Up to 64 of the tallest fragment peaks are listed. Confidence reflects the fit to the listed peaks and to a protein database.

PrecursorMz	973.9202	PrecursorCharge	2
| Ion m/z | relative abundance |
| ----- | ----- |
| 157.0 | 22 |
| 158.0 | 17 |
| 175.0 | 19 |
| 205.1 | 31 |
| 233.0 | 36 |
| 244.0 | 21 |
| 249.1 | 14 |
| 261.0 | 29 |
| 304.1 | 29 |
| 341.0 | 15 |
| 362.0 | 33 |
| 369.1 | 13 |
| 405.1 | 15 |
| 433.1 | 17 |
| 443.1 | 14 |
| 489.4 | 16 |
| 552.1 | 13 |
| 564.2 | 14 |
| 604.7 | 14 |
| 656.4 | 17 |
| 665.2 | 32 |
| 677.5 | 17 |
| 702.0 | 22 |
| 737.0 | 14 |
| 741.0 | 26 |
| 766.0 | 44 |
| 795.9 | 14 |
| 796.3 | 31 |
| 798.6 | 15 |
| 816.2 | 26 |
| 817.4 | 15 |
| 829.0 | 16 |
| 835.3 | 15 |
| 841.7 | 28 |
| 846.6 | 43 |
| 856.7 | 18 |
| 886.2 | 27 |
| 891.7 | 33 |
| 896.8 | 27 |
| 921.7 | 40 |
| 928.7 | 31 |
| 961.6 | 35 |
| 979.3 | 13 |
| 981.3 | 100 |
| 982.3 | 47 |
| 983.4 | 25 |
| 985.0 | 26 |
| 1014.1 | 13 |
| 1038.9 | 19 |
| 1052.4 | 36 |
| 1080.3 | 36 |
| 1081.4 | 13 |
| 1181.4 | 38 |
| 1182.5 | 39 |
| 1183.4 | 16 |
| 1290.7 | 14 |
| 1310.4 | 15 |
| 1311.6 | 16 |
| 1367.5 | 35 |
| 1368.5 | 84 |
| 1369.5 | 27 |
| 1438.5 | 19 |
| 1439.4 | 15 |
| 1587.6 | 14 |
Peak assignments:
175.0  y1 +R
304.1  y2 +E
433.1  y3 +E
564.2  y4 +M
665.2  y5 +T
796.3  y6 +M
981.3  y8 +GQ
1080.3  y9 +V
1181.4  y10 +T
1310.4  y11 +E
1367.5  y12 +G
1438.5  y13 +A
233.0  b2 +TM
362.0  b3 +E
157.0  y1-H2O
205.1  a2
552.1  a5
982.3  y8 M+1
1081.4  y9 M+1
1439.4  y13 M+1
Peptide candidates:
#1 TMEFAGETVGQMTMEER (confidence 99%)
Mods: none
Explained intensity: 37%
Bonds covered: 14 of 16
Protein: Homoaconitate hydratase family protein (Tery_2728, Q111B2)
Location: 207-223
Species: Trichodesmium erythraeum
Observed mass: 1945.826 Da
Order not shown by the fragments: T1-M2, G10-Q11

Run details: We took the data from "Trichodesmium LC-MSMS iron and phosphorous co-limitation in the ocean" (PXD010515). The material is from Trichodesmium erythraeum IMS101. The sample: strain: IMS101. Protein cleavage by trypsin. What were the spectra measured on? Orbitrap Fusion. Fragment masses are of low resolution, good to about 0.5 m/z.